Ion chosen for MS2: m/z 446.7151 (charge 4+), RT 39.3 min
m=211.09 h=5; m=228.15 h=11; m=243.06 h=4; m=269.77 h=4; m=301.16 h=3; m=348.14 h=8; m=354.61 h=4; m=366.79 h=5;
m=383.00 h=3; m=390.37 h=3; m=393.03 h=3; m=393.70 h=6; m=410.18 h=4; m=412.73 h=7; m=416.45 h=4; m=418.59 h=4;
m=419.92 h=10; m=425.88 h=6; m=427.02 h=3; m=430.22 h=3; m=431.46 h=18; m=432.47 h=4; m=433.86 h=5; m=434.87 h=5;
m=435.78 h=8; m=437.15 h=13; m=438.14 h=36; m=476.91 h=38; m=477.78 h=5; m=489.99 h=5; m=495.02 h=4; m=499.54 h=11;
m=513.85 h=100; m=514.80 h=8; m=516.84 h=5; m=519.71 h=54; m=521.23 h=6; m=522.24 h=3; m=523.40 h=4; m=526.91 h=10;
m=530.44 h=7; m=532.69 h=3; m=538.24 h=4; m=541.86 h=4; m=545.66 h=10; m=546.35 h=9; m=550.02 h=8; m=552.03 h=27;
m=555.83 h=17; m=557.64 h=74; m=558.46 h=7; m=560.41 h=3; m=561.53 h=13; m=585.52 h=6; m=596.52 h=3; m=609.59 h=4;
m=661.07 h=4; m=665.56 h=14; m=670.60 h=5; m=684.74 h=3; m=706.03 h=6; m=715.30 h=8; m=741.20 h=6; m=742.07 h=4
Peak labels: 538.24 -> y4; 499.54 -> y7 2+; 550.02 -> y8 2+; 665.56 -> y10 2+; 476.91 -> y11 3+; 519.71 -> y12 3+; 557.64 -> y13 3+; 228.15 -> b2; 526.91 -> b9 2+; 437.15 -> b4-H2O; 438.14 -> b4-NH3 or y10-H2O 3+; 715.30 -> y5-NH3 or y11 2+
Ranking:
  LNQVC[Carbamidomethyl]ATHQH[Carbamidomethyl]FESR (fair)
  LNQVC[Carbamidomethyl]ATH[Carbamidomethyl]QHFESR (speculative)
Protein match: Unconventional myosin-Ib (MYO1B, A0A8C0YZX8)
Taxon: Canis lupus
Neutral mass: 1782.831 Da

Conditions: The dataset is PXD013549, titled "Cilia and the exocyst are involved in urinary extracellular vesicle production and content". Sample origin: Canis lupus familiaris. Sample conditions: strain: MDCK; material: extracellular vesicles from conditioned medium; medium: MEM with 5% exosome-depleted FBS; extract: ultracentrifugation pellet, tryptic digest. Proteins were proteolysed with trypsin. Note that the instrument was LTQ Orbitrap Elite. The fragment scans are low resolution (about ±0.5 m/z).